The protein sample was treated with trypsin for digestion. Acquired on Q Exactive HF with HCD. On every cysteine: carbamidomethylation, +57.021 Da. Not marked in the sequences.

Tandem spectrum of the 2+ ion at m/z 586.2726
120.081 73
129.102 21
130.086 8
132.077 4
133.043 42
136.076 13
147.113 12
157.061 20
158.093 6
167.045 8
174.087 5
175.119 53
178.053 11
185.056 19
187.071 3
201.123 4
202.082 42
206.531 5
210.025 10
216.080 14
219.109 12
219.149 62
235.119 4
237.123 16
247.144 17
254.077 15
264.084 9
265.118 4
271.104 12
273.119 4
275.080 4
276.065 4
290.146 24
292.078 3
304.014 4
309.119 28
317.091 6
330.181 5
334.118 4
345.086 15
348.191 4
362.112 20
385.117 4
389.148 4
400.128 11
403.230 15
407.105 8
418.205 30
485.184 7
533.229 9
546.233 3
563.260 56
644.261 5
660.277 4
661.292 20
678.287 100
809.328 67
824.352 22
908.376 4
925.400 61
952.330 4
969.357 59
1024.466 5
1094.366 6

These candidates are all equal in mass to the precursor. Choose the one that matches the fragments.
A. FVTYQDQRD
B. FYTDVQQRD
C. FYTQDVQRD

FVTYQDQRD, labeled A. Matching b and y ions: 9 for A, 3 for B and 3 for C.

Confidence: very high, 99%
Ions assigned:
F immonium: 120.081
Y immonium: 136.076
a2: 219.149
b2: 247.144
y2-NH3: 273.119
y2: 290.146
b3-H2O: 330.181
b3: 348.191
y3: 418.205
y4: 533.229
y5-NH3: 644.261
y5: 661.292
y6: 824.352
y7-NH3: 908.376
y7: 925.400
y8: 1024.466